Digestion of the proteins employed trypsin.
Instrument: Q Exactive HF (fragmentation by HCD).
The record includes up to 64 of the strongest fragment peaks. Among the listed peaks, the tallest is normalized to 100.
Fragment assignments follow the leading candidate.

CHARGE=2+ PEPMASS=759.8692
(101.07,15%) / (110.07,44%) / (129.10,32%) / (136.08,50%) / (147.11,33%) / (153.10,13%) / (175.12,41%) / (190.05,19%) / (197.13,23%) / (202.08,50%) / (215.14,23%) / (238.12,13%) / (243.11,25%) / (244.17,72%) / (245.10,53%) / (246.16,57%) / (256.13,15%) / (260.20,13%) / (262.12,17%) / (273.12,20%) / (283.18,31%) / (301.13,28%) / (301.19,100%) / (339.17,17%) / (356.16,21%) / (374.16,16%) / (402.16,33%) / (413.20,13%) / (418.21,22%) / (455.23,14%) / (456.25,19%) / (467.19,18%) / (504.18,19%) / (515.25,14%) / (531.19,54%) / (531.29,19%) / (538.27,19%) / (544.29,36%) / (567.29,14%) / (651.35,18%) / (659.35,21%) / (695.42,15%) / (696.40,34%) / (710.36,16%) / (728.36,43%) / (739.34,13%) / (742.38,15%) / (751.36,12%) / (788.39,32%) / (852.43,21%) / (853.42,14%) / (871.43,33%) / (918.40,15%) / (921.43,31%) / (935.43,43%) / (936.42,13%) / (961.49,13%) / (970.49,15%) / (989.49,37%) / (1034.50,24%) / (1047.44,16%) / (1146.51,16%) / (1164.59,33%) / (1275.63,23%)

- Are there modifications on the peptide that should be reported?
  Yes, record oxidation on M6.

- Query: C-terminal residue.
  Arginine (R)

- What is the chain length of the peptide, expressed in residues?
  Residue count: 13.

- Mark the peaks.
  175.12 y(1) +R | 246.16 y(2) +A | 418.21 y(4) +GD | 531.29 y(5) +L | 659.35 y(6) +Q | 788.39 y(7) +E | 935.43 y(8) +M(ox) | 1034.50 y(9) +V | 871.43 y(8)-CH4SO | 918.40 y(8)-NH3 | 339.17 b(3)-H2O | 215.14 a(2) | 751.36 precursor-NH3++ | 101.07 imm. Q

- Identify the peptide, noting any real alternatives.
  ELNQVM(ox)EQLGDAR (confidence 99%)

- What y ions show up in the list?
  y1, y2, y4, y5, y6, y7, y8 and y9.